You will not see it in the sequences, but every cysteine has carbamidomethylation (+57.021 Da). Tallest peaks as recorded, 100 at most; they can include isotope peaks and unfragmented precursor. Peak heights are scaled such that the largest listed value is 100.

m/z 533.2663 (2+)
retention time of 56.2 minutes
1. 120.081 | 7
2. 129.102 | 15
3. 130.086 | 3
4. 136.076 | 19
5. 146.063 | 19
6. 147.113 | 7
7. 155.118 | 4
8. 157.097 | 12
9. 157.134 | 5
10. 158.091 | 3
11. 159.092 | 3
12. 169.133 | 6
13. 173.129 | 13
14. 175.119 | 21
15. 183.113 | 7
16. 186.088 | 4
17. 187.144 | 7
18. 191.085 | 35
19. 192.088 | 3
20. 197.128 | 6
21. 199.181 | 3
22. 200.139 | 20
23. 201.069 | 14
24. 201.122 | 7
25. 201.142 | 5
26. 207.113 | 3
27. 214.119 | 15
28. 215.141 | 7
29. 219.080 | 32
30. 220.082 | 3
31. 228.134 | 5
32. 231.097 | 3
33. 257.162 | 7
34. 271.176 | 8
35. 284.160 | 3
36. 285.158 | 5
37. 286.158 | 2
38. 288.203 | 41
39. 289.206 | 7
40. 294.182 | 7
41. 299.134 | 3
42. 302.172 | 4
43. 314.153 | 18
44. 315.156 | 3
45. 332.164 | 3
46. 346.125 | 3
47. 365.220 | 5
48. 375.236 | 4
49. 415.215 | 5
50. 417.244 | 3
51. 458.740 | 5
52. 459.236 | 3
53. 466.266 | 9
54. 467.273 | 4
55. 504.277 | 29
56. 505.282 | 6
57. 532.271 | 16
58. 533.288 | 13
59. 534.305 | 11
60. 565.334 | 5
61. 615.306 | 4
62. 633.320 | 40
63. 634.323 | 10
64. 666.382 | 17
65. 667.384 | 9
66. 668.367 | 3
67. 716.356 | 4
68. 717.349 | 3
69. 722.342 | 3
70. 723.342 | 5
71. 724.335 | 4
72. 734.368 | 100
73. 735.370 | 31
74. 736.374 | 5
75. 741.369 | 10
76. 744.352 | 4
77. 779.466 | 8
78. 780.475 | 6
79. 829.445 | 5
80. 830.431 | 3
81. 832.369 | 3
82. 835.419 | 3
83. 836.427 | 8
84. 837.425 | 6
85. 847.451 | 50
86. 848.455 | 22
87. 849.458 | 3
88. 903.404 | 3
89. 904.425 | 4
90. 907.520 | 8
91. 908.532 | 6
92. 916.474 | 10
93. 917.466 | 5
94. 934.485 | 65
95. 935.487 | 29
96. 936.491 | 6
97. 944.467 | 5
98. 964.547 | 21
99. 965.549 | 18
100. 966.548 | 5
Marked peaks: y1 at 175.119, y2 at 288.203, y3 at 417.244, y4 at 504.277, y5 at 633.320, y6 at 734.368, y7 at 847.451, y8 at 934.485, b2 at 219.080, b3 at 332.164, y1-NH3 at 158.091, y2-NH3 at 271.176, y5-H2O at 615.306, y6-H2O at 716.356, y7-H2O at 829.445, y7-NH3 at 830.431, y8-H2O at 916.474, y8-H2O++ at 458.740, y8-NH3++ at 459.236, b2-H2O at 201.069, b3-H2O at 314.153, a2 at 191.085, internal-SL-CO at 173.129, internal-SL-H2O at 183.113, internal-LT-CO at 187.144, internal-LT-H2O at 197.128, internal-SL at 201.122, internal-LT at 215.141, internal-TE at 231.097, internal-SLT-H2O at 284.160, internal-SLT at 302.172, internal-ESE at 346.125, a2 13C at 192.088, b2 13C at 220.082, y2 13C at 289.206, b3-H2O 13C at 315.156, y4 13C at 505.282, y5 13C at 634.323, y6 13C at 735.370, y6 13C2 at 736.374, y7 13C at 848.455, y7 13C2 at 849.458, y8 13C at 935.487, y8 13C2 at 936.491
Best match: MSLTESELR 99%
Chemical formula: C43H76N12O17S
Mass error: +0.8 ppm
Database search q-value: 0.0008
Source protein: LRRCT domain-containing protein (LOC127367924, A0A8C4H426)
Organism: Dicentrarchus labrax
Neutral mass: 1064.518 Da
Residues the ladder does not order: none

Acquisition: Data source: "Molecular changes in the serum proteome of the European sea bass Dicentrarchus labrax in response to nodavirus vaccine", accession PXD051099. This sample is of Dicentrarchus labrax origin. Conditions of this sample: material: blood serum. Digestion enzyme: trypsin. Acquired on Orbitrap Exploris 480.